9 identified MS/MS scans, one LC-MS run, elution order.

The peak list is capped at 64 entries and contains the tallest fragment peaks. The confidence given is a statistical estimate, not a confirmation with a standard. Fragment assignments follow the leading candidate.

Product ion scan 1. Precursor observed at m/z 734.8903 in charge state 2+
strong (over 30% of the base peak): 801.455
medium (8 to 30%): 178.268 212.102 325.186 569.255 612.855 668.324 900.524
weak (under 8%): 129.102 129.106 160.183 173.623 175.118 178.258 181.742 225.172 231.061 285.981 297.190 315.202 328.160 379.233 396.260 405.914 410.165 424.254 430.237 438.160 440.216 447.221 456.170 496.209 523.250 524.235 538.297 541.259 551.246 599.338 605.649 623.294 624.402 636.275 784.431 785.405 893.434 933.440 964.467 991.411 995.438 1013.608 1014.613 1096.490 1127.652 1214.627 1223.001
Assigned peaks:
175.118: y1 +R
801.455: y7
900.524: y8 +V
1013.608: y9 +L
1127.652: y10 +N
612.855: y11^2 +P
456.170: b4
569.255: b5 +L
668.324: b6 +V
784.431: y7-NH3
438.160: b4-H2O
551.246: b5-H2O
541.259: a5
212.102: int(PN)
325.186: int(PNL)
424.254: int(PNLV)
440.216: int(DPNL)
1014.613: y9 isotope
Putative IDs:
1) EDPNLVPSVTNKR, near certain

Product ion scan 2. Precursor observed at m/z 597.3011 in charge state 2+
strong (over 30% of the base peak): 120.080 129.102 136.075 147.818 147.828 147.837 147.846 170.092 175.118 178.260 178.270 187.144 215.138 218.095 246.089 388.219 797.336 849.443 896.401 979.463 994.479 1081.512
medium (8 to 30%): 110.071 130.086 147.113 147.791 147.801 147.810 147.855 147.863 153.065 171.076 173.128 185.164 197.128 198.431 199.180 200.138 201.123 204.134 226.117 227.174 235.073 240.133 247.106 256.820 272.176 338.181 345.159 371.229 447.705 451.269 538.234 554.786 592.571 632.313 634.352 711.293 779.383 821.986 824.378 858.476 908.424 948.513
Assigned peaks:
147.113: y1 +K
204.134: y2 +G
388.219: y4 +PS
634.352: y6 +FV
849.443: y8 +NT
948.513: y9 +V
246.089: b2 +NM
345.159: b3 +V
129.102: y1-H2O
130.086: y1-NH3
218.095: a2
120.080: immonium F
Putative IDs:
1) NMVNTFVPSGK, near certain

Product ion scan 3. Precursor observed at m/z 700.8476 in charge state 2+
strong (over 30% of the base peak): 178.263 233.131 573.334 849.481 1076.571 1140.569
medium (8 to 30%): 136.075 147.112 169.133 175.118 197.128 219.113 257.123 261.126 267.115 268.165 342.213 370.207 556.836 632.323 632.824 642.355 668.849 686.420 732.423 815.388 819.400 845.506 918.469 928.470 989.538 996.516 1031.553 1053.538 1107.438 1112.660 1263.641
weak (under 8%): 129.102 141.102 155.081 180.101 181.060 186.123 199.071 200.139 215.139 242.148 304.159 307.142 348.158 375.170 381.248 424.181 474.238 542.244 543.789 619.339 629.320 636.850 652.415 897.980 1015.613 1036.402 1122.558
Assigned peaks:
175.118: y1 +R
573.334: y5
686.420: y6 +L
849.481: y7 +Y
996.516: y8 +M[+15.9949]
1053.538: y9 +G
1140.569: y10 +S
261.126: b2 +M[+15.9949]I
348.158: b3 +S
989.538: y9-CH4SO
1076.571: y10-CH4SO
1122.558: y10-H2O
197.128: b2-CH4SO
233.131: a2
668.849: p-CH4SO^2
136.075: immonium Y
Putative IDs:
1) M[+15.9949]ISGM[+15.9949]YLGEIVR, near certain
Another precursor seems to contribute: IM[+15.9949]NVIGEPIDER (2+), giving y2 304.159, b3 375.170, b4 474.238, y5 629.320, y7 815.388, y8 928.470

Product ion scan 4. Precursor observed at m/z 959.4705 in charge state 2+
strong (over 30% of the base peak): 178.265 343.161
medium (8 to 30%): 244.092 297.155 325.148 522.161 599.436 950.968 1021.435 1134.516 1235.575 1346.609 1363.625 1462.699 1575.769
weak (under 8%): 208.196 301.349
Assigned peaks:
1021.435: y8
1134.516: y9 +L
1235.575: y10 +T
1363.625: y11 +Q
1462.699: y12 +V
1575.769: y13 +L
244.092: b2 +EN
343.161: b3 +V
1346.609: y11-NH3
325.148: b3-H2O
950.968: p-NH3^2
Putative IDs:
1) ENVLVQTLNHEMYEAK, very likely

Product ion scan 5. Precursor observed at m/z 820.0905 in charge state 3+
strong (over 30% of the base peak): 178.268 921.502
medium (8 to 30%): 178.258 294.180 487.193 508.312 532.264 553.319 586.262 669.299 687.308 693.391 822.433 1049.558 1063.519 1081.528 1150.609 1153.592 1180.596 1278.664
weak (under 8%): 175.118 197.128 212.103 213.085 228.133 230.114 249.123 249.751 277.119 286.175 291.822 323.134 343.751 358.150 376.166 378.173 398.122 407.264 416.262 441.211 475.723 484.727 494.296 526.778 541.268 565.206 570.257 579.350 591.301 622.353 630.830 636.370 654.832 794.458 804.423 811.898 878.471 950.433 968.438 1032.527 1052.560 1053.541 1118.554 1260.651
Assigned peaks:
294.180: y2 +FK
407.264: y3 +L
508.312: y4 +T
579.350: y5 +A
636.370: y6 +G
693.391: y7 +G
822.433: y8 +E
921.502: y9 +V
1049.558: y10 +Q
1150.609: y11 +T
1278.664: y12 +Q
358.150: b3 +GYH
487.193: b4 +E
586.262: b5 +V
687.308: b6 +T
441.211: b8^2 +PP
968.438: b9 +S
484.727: b9^2
1081.528: b10 +L
541.268: b10^2
1180.596: b11 +V
654.832: b12^2 +Q
804.423: y8-H2O
1032.527: y10-NH3
1260.651: y12-H2O
630.830: y12-H2O^2
669.299: b6-H2O
950.433: b9-H2O
475.723: b9-H2O^2
1063.519: b10-H2O
532.264: b10-H2O^2
212.103: int(QT-H2O)
228.133: int(VQ)
230.114: int(QT)
286.175: int(ATL)
494.296: int(PPSLV)
622.353: int(PPSLVQ)
Putative IDs:
1) GYHEVTPPSLVQTQVEGGATLFK, near certain

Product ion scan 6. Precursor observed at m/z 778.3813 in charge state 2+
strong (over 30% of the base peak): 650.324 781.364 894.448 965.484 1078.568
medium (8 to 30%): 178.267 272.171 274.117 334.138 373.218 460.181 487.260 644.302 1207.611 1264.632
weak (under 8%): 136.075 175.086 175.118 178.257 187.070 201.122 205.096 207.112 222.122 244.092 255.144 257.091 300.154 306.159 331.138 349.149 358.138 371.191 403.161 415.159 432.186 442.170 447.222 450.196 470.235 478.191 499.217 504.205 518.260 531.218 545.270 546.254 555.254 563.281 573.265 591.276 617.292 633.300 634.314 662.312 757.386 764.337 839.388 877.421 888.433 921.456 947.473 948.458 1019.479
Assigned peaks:
175.118: y1 +R
272.171: y2 +P
373.218: y3 +T
487.260: y4 +N
650.324: y5 +Y
781.364: y6 +M
894.448: y7 +L
965.484: y8 +A
1078.568: y9 +L
1207.611: y10 +E
1264.632: y11 +G
349.149: b4
478.191: b5 +E
591.276: b6 +L
662.312: b7 +A
255.144: y2-NH3
470.235: y4-NH3
633.300: y5-NH3
764.337: y6-NH3
877.421: y7-NH3
947.473: y8-H2O
948.458: y8-NH3
274.117: b3-H2O
331.138: b4-H2O
460.181: b5-H2O
573.265: b6-H2O
644.302: b7-H2O
757.386: b8-H2O
888.433: b9-H2O
450.196: a5
563.281: a6
634.314: a7
187.070: int(GE)
205.096: int(FG)
300.154: int(GEL)
334.138: int(FGE)
371.191: int(GELA)
447.222: int(FGEL)
136.075: immonium Y
Putative IDs:
1) GSFGELALMYNTPR, near certain

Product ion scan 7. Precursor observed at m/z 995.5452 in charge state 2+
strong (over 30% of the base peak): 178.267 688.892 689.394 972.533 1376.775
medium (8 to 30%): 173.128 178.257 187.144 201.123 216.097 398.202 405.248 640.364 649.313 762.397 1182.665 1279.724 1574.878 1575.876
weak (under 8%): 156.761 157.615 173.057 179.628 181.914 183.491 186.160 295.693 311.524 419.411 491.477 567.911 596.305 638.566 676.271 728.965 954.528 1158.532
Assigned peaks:
649.313: y6
762.397: y7 +L
972.533: y9 +PI
1182.665: y11 +PI
1279.724: y12 +P
640.364: y12^2
1376.775: y13 +P
688.892: y13^2
1574.878: y15 +PT
201.123: b2 +SL
954.528: y9-H2O
398.202: b4-H2O
596.305: b6-H2O
173.128: a2
216.097: int(SQ)
405.248: int(PPPI)
689.394: y13^2 isotope
1575.876: y15 isotope
Putative IDs:
1) SLSQPTPPPIPILSQSEAK, very likely

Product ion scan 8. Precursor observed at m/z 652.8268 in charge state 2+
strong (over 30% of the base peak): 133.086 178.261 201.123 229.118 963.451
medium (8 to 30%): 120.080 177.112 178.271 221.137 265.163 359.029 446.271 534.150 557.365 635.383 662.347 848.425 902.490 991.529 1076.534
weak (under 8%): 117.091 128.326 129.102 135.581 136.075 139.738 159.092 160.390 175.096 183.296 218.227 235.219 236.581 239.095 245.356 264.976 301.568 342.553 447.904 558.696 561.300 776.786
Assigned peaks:
446.271: y4
561.300: y5 +D
662.347: y6 +T
848.425: y7 +W
963.451: y8 +D
1076.534: y9 +I
229.118: b2 +DL
201.123: a2
159.092: immonium W
Putative IDs:
1) DLIDWTDGITR, near certain

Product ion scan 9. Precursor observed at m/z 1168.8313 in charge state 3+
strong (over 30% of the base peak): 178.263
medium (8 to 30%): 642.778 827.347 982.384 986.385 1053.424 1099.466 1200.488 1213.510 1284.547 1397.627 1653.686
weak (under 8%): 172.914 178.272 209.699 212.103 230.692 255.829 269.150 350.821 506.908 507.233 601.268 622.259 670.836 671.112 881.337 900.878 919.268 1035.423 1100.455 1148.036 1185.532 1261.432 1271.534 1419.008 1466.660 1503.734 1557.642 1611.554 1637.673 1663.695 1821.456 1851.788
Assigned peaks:
507.233: y4
622.259: y5 +D
881.337: y8 +GSD
982.384: y9 +T
1053.424: y10 +A
1200.488: y11 +F
1271.534: y12 +A
1653.686: y16
827.347: y16^2
900.878: y17^2 +F
986.385: b9
1099.466: b10 +I
1213.510: b11 +N
1284.547: b12 +A
642.778: b12^2
1397.627: b13 +I
1557.642: b14 +C[+57.0215]
1851.788: b16 +FF
1035.423: y10-H2O
212.103: int(PN)
601.268: int(PNGNAF)
Putative IDs:
1) [-17.0265]-QTFTGHESDINAIC[+57.0215]FFPNGNAFATGSDDATC[+57.0215]R, very likely

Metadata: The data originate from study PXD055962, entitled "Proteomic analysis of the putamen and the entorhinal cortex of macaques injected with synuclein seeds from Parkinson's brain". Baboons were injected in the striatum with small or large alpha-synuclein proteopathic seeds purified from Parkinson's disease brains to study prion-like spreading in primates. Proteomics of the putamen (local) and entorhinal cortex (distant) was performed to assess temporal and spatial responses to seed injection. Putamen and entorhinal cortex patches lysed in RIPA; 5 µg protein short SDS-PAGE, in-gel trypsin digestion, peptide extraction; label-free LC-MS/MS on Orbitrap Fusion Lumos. Cleaved with trypsin. Instrument = Orbitrap Fusion Lumos; fragmentation = HCD.